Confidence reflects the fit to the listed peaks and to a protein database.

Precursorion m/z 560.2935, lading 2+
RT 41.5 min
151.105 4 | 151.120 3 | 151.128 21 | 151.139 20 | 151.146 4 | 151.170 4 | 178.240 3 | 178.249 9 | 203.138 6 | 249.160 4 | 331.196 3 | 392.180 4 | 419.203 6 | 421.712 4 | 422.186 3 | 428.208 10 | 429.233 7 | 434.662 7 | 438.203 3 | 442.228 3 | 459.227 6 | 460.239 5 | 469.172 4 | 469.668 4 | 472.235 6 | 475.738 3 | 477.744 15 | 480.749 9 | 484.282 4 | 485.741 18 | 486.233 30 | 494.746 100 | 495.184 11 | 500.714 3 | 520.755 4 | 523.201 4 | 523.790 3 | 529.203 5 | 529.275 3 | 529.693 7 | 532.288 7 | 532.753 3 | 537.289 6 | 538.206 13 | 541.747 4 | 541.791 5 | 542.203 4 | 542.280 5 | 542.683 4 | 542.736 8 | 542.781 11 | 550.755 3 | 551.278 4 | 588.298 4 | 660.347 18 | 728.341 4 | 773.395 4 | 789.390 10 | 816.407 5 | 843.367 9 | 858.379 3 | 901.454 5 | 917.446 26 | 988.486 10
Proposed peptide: FRDIQEQAL
Confidence: 99%
Precursor mass error: +0.4 ppm
Explained intensity: 47%
Bond coverage: 7 of 8
Protein match: Histone acetyltransferase KAT6A (KAT6A, Q92794)
Taxon: Homo sapiens
Measured neutral mass: 1118.572 Da
Fragment assignments:
151.105 4 <unknown> | 151.120 3 <unknown> | 151.128 21 <unknown> | 151.139 20 <unknown> | 151.146 4 <unknown> | 151.170 4 <unknown> | 178.240 3 <unknown> | 178.249 9 <unknown> | 203.138 6 <y2> | 249.160 4 <unknown> | 331.196 3 <y3> | 392.180 4 <unknown> | 419.203 6 <b3> | 421.712 4 <unknown> | 422.186 3 <unknown> | 428.208 10 <unknown> | 429.233 7 <unknown> | 434.662 7 <unknown> | 438.203 3 <unknown> | 442.228 3 <y4-H2O> | 459.227 6 <b7^2+> | 460.239 5 <y4> | 469.172 4 <unknown> | 469.668 4 <unknown> | 472.235 6 <unknown> | 475.738 3 <unknown> | 477.744 15 <unknown> | 480.749 9 <unknown> | 484.282 4 <unknown> | 485.741 18 <b8-H2O^2+> | 486.233 30 <b8-NH3^2+> | 494.746 100 <b8^2+> | 495.184 11 <unknown> | 500.714 3 <unknown> | 520.755 4 <unknown> | 523.201 4 <unknown> | 523.790 3 <unknown> | 529.203 5 <unknown> | 529.275 3 <unknown> | 529.693 7 <unknown> | 532.288 7 <b4> | 532.753 3 <unknown> | 537.289 6 <unknown> | 538.206 13 <unknown> | 541.747 4 <unknown> | 541.791 5 <unknown> | 542.203 4 <unknown> | 542.280 5 <unknown> | 542.683 4 <unknown> | 542.736 8 <unknown> | 542.781 11 <unknown> | 550.755 3 <unknown> | 551.278 4 <unknown> | 588.298 4 <y5> | 660.347 18 <b5> | 728.341 4 <unknown> | 773.395 4 <unknown> | 789.390 10 <b6> | 816.407 5 <y7> | 843.367 9 <unknown> | 858.379 3 <unknown> | 901.454 5 <unknown> | 917.446 26 <b7> | 988.486 10 <b8>

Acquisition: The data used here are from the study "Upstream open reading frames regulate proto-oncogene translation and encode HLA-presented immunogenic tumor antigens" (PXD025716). In terms of species, the sample is from Homo sapiens. The peptides were measured without protease digestion. Fragmentation | CID.